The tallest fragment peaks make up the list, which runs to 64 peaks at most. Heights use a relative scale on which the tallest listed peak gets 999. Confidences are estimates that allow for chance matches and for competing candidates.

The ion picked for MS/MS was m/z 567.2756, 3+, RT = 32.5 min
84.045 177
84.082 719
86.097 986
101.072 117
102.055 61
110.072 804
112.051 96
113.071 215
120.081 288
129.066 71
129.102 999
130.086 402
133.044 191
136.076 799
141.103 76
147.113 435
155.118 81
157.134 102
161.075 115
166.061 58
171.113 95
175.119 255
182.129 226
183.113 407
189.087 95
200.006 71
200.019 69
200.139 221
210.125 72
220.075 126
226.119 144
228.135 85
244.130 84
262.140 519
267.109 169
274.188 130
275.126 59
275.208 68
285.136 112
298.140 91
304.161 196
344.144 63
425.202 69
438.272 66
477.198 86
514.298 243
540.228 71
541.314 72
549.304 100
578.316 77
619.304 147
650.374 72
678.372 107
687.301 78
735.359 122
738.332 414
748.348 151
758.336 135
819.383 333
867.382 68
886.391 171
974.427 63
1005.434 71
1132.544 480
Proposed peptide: QVALFHHEPTYDDK (confidence 0.99)
Molecular formula: C77H110N20O24; Theoretical neutral mass: 1698.8002 Da; Precursor mass error: +2.8 ppm; Share of listed intensity explained: 61%; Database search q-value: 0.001; Stretches of unproven order: Q1-V2, A3-H7, P9-T10
Fragment matches: imm(E-H2O) (84.05); imm(K-NH3) (84.08); imm(L/I) (86.10); a1 (101.07); imm(E) (102.06); imm(H) (110.07); imm(F) (120.08); y1-H2O (129.10); y1-NH3 (130.09); imm(Y) (136.08); y1 (147.11); internal-VA (171.11); y3^2 (189.09); a2 (200.14); b2-H2O (210.13); b2 (228.14); y2-H2O (244.13); y2 (262.14); internal-HE (267.11); internal-HH (275.13); internal-FH (285.14); internal-PTYD (477.20); y4 (540.23); b5-H2O (541.31); b6-H2O (678.37); y6 (738.33); y7 (867.38)

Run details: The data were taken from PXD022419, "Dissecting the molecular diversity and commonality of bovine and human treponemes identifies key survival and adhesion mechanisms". Recorded for this sample: organism: Treponema phagedenis; material: cell pellet. Peptides were generated by digestion with trypsin. Mass spectrometer used: Q Exactive.